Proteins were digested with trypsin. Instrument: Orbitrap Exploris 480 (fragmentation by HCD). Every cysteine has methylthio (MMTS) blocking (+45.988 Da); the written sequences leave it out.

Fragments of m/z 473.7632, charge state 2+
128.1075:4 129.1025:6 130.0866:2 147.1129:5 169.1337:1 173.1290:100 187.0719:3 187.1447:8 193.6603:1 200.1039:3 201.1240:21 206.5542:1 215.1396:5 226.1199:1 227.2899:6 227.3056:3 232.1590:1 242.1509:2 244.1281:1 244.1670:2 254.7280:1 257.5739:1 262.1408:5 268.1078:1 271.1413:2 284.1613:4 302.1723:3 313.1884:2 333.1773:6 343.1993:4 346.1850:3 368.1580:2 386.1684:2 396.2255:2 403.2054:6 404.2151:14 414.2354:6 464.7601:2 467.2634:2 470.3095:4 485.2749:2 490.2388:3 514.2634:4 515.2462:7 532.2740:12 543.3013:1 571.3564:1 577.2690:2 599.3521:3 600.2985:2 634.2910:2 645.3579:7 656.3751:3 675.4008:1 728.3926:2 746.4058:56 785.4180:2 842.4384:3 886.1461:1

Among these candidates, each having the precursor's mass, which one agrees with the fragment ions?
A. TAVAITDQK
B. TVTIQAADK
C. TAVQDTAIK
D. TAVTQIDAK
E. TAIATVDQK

Selected: B, TVTIQAADK. The counts of b and y ions that match are 2 for A, 9 for B, 2 for C, 2 for D and 1 for E.

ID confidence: 99%
Interpreted peaks: y1 at 147.11; y2 at 262.14; y3 at 333.18; y4 at 404.22; y5 at 532.27; y6 at 645.36; y7 at 746.41; b2 at 201.12; b3 at 302.17; y1-18 at 129.10; y1-17 at 130.09; y2-18 at 244.13; y5-18 at 514.26; y5-17 at 515.25; y7-18 at 728.39; y8-18(2+) at 414.24; b3-18 at 284.16; a2 at 173.13; parent-18(2+) at 464.76; internal-AD at 187.07; internal-TI-28 at 187.14; internal-QA at 200.10; internal-TI at 215.14; internal-IQ at 242.15; internal-QAA at 271.14; internal-IQA at 313.19; internal-TIQ at 343.20; internal-QAAD at 386.17